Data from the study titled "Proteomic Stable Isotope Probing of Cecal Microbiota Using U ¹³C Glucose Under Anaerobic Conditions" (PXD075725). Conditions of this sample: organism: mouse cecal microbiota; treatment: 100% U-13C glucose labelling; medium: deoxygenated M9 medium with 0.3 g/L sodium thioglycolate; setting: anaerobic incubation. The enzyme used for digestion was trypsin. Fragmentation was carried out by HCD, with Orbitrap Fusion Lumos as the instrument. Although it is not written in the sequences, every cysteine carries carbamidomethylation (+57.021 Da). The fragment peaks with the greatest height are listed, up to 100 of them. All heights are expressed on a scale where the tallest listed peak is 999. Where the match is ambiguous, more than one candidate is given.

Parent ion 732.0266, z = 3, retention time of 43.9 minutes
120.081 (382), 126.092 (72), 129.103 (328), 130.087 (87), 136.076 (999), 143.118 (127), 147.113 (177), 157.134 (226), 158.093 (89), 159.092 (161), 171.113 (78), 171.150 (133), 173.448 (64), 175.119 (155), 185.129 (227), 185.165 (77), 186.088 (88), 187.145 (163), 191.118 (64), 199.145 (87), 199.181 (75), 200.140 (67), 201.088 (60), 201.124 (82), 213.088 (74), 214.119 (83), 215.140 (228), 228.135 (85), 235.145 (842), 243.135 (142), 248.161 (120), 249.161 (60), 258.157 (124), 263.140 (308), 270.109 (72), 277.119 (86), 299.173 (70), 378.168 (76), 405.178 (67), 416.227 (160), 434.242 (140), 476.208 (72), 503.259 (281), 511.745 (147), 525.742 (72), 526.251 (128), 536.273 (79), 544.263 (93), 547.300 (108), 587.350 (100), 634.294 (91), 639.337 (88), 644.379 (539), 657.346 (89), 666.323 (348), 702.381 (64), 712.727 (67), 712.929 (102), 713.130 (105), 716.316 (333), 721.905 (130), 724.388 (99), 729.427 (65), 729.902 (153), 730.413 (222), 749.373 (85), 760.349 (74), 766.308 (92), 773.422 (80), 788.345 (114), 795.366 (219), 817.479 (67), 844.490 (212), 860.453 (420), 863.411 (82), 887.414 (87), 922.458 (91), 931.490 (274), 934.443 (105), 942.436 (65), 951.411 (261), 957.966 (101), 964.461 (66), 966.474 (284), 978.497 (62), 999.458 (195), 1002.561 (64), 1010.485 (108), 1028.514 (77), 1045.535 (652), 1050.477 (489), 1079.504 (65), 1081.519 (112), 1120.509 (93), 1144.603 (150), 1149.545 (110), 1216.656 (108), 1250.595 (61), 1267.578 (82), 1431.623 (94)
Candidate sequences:
* YVDTDKDNVVNASEPLWTK: 99%
Mods: none | Formula: C97H148N24O34 | Monoisotopic mass: 2193.0590 Da | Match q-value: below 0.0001
Assigned peaks: 136.08 -> imm. Y | 235.15 -> a2 | 1045.54 -> y9 | 644.38 -> y5 | 1050.48 -> b9 | 860.45 -> y7 | 129.10 -> y1-18 | 263.14 -> b2 | 966.47 -> y17^2 | 931.49 -> y8 | 951.41 -> b8 | 147.11 -> y1 | 159.09 -> imm. W | 416.23 -> y3-18 | 1144.60 -> y10 | 434.24 -> y3 | 171.15 -> internal VV-28 | 248.16 -> y2 | 1149.55 -> b10 | 957.97 -> y17-17^2 | 158.09 -> internal NA-28 | 186.09 -> internal NA | 130.09 -> y1-17 | 199.15 -> internal VV | 214.12 -> internal NV | 773.42 -> y6 | 1028.51 -> y9-17 | 378.17 -> b3 | 476.21 -> b8^2 | 525.74 -> b9^2